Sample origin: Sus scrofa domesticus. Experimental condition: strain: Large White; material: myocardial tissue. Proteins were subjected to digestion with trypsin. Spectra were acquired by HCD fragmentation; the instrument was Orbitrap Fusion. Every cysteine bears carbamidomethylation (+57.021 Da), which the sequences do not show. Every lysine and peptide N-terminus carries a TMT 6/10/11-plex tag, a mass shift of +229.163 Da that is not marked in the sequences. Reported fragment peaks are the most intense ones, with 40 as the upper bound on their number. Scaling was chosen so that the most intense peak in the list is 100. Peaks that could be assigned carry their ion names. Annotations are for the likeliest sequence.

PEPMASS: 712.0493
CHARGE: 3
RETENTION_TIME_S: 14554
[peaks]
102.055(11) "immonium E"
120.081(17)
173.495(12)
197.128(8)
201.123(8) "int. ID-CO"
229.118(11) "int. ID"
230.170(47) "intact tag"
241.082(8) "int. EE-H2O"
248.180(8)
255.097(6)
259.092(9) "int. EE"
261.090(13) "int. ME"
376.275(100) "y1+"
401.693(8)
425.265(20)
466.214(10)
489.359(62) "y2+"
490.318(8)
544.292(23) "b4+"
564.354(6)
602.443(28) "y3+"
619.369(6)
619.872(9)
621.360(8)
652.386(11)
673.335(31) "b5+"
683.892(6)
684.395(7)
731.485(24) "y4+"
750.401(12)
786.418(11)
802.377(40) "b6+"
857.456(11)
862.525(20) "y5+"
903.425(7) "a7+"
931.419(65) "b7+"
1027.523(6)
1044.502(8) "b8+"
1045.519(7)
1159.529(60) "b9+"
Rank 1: GAGEEEEIDIMELLK (0.99)
Modifications: only the fixed ones
Elemental formula: C87[13C]8H158N18[15N]2O32S
Monoisotopic mass: 2133.1281 Da
Explained intensity: 74%
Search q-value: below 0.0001
Source protein: Titin (A0A480SN35)
Position in protein: 4037-4051
Organism: Sus scrofa
Neutral mass: 2133.126 Da
Stretches of unproven order: G1-E4
Probably co-isolated: LEEAGGATSVQIEMNK [z=3] - 490.318 y2+ | 621.360 y3+ | 750.401 y4+ | 786.418 b6+ | 857.456 b7+